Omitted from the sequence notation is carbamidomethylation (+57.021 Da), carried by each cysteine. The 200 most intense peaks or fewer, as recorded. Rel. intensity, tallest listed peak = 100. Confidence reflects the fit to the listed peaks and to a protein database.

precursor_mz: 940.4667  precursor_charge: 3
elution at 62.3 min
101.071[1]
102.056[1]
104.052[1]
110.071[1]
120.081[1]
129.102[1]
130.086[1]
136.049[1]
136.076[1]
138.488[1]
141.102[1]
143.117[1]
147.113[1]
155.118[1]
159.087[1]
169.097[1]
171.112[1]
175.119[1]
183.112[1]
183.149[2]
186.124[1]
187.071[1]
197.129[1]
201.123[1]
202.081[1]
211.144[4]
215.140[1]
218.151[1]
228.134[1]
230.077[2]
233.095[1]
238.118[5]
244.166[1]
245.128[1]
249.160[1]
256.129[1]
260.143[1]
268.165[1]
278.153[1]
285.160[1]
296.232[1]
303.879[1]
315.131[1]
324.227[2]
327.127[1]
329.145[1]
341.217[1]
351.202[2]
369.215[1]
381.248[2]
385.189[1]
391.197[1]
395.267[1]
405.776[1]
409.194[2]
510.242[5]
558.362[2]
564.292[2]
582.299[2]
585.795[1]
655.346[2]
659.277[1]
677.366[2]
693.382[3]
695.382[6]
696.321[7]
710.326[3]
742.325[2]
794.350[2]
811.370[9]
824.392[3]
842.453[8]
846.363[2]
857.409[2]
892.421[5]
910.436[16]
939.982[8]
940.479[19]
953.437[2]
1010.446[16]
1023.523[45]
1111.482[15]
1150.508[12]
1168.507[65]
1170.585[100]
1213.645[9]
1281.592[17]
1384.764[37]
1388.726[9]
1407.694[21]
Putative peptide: DNVPFHTVIFPASLIGTGEQWTMMK (0.99)
Molecular formula: C129H195N31O36S2 | Error: -1.4 ppm | Matched intensity: 73% | Observed mass: 2818.378 Da
Peaks accounted for: y(1)+ 147.113 | y(2)+ 278.153 | y(3)+ 409.194 | y(4)+ 510.242 | y(5)+ 696.321 | y(8)+ 1010.446 | y(9)+ 1111.482 | y(10)+ 1168.507 | y(11)+ 1281.592 | b(2)+ 230.077 | b(3)+ 329.145 | b(6)+ 710.326 | b(7)+ 811.370 | b(8)+ 910.436 | b(9)+ 1023.523 | b(10)+ 1170.585 | b(10)++ 585.795 | y(1)-H2O+ 129.102 | y(1)-NH3+ 130.086 | y(2)-H2O+ 260.143 | y(10)-H2O+ 1150.508 | b(7)-NH3+ 794.350 | b(8)-H2O+ 892.421 | b(13)-H2O+ 1407.694 | a(2)+ 202.081 | int. PA-CO 141.102 | int. IG-CO 143.117 | int. PA 169.097 | int. IG 171.112 | int. TV-H2O 183.112 | int. GE 187.071 | int. VP 197.129 | int. TV 201.123 | int. TM 233.095 | int. PAS-H2O 238.118 | int. PF 245.128 | int. PAS 256.129 | int. GEQ 315.131 | int. PASL 369.215 | int. PFHTV 582.299 | int. PFHTVI 695.382 | imm(Q) 101.071 | imm(E) 102.056 | imm(M) 104.052 | imm(H) 110.071 | imm(F) 120.081

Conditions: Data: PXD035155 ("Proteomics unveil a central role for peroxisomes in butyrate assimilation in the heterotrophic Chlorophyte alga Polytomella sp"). The material is from Polytomella sp. SAG 198.80. Sample details: strain: SAG 198.80; material: cells; medium: HAP medium with acetate (1 gC/L); time: exponential growth phase. Proteins were subjected to digestion with trypsin. These spectra were measured on Q Exactive HF.